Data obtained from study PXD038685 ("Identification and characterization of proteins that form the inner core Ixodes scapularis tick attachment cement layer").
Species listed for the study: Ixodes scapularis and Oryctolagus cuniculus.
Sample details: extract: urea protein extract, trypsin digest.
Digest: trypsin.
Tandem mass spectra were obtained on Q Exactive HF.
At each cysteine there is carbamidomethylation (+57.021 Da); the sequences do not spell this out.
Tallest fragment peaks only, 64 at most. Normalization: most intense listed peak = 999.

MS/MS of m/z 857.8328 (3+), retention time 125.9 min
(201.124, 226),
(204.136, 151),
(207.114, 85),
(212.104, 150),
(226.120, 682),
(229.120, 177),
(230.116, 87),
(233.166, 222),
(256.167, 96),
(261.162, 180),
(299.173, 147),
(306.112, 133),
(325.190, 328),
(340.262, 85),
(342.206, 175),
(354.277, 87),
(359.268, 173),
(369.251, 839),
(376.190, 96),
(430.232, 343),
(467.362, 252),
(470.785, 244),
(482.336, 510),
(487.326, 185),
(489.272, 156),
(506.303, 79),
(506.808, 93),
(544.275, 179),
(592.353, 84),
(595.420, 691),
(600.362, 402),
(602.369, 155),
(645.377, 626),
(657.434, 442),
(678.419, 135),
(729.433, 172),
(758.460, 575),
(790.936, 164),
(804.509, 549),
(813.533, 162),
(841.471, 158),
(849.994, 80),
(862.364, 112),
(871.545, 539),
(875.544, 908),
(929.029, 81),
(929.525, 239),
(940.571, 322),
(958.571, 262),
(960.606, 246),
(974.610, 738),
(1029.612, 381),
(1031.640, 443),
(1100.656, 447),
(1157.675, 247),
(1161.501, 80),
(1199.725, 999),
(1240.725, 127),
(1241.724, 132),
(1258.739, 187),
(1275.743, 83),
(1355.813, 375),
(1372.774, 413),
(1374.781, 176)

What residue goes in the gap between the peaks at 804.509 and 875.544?
The interval measures 71.035 and matches alanine (A), residue mass 71.037.

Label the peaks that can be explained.
359.268 = y3, 487.326 = y4, 657.434 = y6, 804.509 = y7, 875.544 = y8, 974.610 = y9, 1199.725 = y11, 600.362 = y11^2+, 645.377 = b5, 758.460 = b6, 871.545 = b7, 958.571 = b8, 1029.612 = b9, 1100.656 = b10, 1157.675 = b11, 1258.739 = b12, 1372.774 = b13, 940.571 = b8-H2O, 470.785 = b8-H2O^2+, 506.303 = b9-H2O^2+, 1240.725 = b12-H2O, 790.936 = b15-NH3^2+, 201.124 = internal-LS, 212.104 = internal-NP, 226.120 = internal-PQ, 229.120 = internal-LD, 230.116 = internal-SAA, 233.166 = internal-LF-CO, 261.162 = internal-LF, 299.173 = internal-QVA, 325.190 = internal-PQV, 342.206 = internal-LDL, 376.190 = internal-FLD, 489.272 = internal-LFLD, 506.808 = b9-H2O^2+ 13C, 1241.724 = b12-H2O 13C

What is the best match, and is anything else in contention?
#1 RLFLDLLSAAGTNPQVAFGLQLVK - 99%

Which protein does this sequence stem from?
Hemelipoglycoprotein, putative (IscW_ISCW021709, B7Q406, Ixodes scapularis), residues 385 to 408.